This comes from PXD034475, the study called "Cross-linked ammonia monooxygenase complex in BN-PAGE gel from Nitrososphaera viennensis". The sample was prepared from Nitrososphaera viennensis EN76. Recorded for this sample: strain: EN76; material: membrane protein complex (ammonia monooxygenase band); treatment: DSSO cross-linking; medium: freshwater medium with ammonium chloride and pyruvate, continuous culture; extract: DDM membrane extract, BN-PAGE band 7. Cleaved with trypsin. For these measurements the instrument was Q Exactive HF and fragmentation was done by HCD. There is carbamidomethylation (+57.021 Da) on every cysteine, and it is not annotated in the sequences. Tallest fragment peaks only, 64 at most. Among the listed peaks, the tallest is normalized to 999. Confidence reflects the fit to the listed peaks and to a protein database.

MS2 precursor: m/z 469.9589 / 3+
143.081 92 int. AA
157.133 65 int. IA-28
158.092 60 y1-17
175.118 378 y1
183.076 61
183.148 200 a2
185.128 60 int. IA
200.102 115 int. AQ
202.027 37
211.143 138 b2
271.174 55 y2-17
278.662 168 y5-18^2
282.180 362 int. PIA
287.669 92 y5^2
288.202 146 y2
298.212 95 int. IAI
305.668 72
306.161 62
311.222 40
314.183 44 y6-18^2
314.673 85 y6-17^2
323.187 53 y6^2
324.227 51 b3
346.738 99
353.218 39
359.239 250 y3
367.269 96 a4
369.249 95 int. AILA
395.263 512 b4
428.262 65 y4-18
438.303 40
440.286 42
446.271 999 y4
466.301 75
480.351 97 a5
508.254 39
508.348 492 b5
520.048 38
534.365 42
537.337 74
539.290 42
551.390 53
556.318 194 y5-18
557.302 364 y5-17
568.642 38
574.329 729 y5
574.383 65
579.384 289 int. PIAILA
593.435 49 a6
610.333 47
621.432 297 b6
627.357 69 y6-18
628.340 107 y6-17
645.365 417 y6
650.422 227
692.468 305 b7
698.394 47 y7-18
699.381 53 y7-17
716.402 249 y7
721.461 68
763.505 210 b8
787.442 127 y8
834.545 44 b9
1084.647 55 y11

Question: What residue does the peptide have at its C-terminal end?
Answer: Arginine (R).

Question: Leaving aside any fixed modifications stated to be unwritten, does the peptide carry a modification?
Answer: No, there is none to report.

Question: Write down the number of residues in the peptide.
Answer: Peptide length = 14 residues.

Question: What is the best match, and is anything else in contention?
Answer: IPIAILAAAQSAIR (confidence 99%)